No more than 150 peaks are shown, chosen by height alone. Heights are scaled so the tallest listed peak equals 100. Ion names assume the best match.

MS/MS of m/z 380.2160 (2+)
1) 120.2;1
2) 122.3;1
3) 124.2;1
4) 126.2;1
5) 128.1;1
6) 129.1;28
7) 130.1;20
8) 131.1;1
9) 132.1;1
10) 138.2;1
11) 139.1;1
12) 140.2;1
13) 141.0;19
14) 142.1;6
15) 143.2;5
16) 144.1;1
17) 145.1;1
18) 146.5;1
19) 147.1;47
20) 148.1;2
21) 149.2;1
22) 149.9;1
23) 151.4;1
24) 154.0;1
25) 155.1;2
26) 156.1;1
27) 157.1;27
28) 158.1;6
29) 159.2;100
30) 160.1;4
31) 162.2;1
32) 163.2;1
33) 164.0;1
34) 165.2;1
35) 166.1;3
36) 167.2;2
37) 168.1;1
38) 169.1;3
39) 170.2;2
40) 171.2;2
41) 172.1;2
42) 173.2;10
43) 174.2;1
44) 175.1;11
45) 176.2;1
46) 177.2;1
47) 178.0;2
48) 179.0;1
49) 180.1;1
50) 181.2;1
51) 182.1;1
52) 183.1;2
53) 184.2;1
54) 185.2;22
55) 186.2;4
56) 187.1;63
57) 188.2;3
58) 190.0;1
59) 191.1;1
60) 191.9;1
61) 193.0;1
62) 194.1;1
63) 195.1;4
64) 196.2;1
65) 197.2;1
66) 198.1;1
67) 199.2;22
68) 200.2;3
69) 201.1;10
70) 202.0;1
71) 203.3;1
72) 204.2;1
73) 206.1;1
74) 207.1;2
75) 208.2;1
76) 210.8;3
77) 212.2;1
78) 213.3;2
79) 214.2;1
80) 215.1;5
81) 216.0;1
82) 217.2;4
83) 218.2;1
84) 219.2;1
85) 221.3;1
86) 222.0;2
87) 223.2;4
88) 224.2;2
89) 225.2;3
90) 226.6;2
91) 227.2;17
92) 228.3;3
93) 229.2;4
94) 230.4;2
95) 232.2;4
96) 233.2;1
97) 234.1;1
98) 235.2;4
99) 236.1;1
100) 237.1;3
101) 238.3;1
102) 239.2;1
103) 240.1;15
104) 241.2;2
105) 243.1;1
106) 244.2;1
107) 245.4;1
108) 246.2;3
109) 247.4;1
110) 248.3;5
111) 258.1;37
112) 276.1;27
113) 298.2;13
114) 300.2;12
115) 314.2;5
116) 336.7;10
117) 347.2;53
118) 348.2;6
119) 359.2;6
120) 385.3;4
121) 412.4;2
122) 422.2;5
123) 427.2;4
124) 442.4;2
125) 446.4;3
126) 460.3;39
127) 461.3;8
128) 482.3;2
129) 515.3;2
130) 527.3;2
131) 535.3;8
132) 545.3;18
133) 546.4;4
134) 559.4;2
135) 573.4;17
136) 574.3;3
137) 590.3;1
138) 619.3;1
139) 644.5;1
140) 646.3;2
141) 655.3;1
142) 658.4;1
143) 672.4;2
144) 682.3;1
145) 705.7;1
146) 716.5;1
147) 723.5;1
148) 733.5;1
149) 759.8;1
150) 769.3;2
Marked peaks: y1 +K at 147.1; y2 +E at 276.1; y3 +A at 347.2; y4 +L at 460.3; y5 +L at 573.4; b2 +DA at 187.1; b3 +L at 300.2; y1-H2O at 129.1; y2-H2O at 258.1; y4-H2O at 442.4; b2-H2O at 169.1; a2 at 159.2; a4 at 385.3; y4 13C at 461.3; y5 13C at 574.3
Candidate sequences:
* DALLAEK (0.99)
Elemental formula: C33H58N8O12
Calculated mass: 758.4174 Da
Matched intensity: 51%
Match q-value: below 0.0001
Source protein: Aminomethyltransferase (gcvT, I7GD70)
Protein's organism: Mycolicibacterium smegmatis
Precursor neutral mass: 758.417 Da

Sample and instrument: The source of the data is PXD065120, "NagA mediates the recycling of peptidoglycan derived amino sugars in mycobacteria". The material is from Mycolicibacterium smegmatis. Digestion enzyme: trypsin. The data come from Orbitrap Fusion. The fragment scans are low resolution (about ±0.5 m/z).